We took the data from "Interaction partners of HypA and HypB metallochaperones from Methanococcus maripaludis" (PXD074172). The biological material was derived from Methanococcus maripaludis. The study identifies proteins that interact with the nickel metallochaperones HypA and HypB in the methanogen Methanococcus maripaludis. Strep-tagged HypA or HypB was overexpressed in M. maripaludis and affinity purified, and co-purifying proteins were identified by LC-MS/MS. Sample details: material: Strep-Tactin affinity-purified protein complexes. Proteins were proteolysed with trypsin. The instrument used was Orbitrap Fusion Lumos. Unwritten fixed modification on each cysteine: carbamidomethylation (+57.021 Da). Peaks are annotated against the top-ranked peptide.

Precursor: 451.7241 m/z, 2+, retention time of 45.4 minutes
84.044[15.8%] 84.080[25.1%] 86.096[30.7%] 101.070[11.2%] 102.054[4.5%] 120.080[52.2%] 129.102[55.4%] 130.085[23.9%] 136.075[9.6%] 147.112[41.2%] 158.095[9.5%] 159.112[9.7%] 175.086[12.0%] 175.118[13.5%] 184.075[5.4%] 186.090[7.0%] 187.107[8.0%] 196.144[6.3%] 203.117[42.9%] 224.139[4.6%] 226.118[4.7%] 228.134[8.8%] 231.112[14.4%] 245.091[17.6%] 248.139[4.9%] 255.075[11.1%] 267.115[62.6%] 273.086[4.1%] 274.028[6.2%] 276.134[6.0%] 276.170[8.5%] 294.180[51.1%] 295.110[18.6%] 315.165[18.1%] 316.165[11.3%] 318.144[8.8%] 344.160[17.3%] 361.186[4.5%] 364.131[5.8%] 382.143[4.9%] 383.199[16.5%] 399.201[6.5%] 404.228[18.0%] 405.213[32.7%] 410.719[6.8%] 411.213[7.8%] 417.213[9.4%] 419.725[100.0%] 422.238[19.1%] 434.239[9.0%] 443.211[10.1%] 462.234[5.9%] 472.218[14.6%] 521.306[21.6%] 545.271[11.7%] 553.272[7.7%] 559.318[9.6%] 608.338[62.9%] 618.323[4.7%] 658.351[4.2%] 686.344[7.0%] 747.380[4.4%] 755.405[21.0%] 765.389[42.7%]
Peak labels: 84.044 -> imm(Q-NH3); 84.080 -> imm(K-NH3); 101.070 -> imm(Q); 120.080 -> imm(F); 129.102 -> y(1)-H2O; 130.085 -> y(1)-NH3; 147.112 -> y(1); 231.112 -> b(2)-CH4SO; 267.115 -> a(2); 276.170 -> y(2)-H2O; 294.180 -> y(2); 295.110 -> b(2); 315.165 -> internal SVQ; 318.144 -> b(3)-CH4SO; 364.131 -> b(3)-H2O; 382.143 -> b(3); 404.228 -> y(3)-H2O; 405.213 -> y(3)-NH3; 417.213 -> b(4)-CH4SO; 419.725 -> prec-CH4SO++; 422.238 -> y(3); 443.211 -> prec-NH3++; 462.234 -> internal FSVQ; 521.306 -> y(4); 545.271 -> b(5)-CH4SO; 608.338 -> y(5); 755.405 -> y(6)
Likeliest peptide: M[Oxidation]FSVQFK
Estimated probability: 99%
Other candidates: none found
Calculated monoisotopic mass: 901.4368 Da; Precursor error: -3.5 ppm; Bond coverage: 6 of 6; Neutral mass: 901.434 Da; Stretches of unproven order: none